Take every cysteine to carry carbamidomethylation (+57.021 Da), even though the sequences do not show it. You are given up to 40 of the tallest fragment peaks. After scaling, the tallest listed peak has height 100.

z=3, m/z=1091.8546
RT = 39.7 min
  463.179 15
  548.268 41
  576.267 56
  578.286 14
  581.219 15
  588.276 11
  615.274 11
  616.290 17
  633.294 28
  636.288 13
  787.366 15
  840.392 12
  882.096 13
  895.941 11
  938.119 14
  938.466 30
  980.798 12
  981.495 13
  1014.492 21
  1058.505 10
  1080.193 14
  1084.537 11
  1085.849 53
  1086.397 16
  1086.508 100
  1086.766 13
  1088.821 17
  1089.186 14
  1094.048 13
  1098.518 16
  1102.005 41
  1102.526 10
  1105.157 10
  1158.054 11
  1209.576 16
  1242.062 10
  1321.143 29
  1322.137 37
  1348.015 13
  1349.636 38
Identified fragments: b4 at 463.179; b5 at 576.267; b6-H2O at 615.274; b6 at 633.294; b8 at 787.366; b9-H2O at 840.392; y28^3 at 1014.492; p-H2O^3 at 1085.849; y20^2 at 1158.054; y24^2 at 1321.143; y25^2 at 1349.636
Call: TMTEIGPGATIYSYGEHPYVWNGTASTLTR (60%); else another sequence or form (40%)
Measured neutral mass: 3272.542 Da

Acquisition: The sample comes from Flavobacterium sp. F52. Cleavage enzyme: trypsin. Acquired on Orbitrap Fusion.